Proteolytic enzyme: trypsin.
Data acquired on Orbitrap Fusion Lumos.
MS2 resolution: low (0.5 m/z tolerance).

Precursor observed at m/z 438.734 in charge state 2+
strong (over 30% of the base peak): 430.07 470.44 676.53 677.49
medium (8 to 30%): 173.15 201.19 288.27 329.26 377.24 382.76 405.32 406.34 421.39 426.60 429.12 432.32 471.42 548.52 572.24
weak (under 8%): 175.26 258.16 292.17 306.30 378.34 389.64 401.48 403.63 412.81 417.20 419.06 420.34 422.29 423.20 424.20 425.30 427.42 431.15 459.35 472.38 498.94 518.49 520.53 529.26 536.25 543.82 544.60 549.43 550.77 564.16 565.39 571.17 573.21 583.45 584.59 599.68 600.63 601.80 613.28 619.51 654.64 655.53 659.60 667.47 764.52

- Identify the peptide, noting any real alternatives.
  SIGALEMR (prob. 0.95)

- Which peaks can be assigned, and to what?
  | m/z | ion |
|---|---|
| 175.26 | y1 |
| 306.30 | y2 |
| 548.52 | y4 |
| 619.51 | y5 |
| 676.53 | y6 |
| 201.19 | b2 |
| 258.16 | b3 |
| 329.26 | b4 |
| 288.27 | y2-H2O |
| 173.15 | a2 |
| 430.07 | p-H2O++ |
| 549.43 | y4 iso1 |
| 677.49 | y6 iso1 |

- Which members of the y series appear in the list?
  y1, y2, y4, y5 and y6.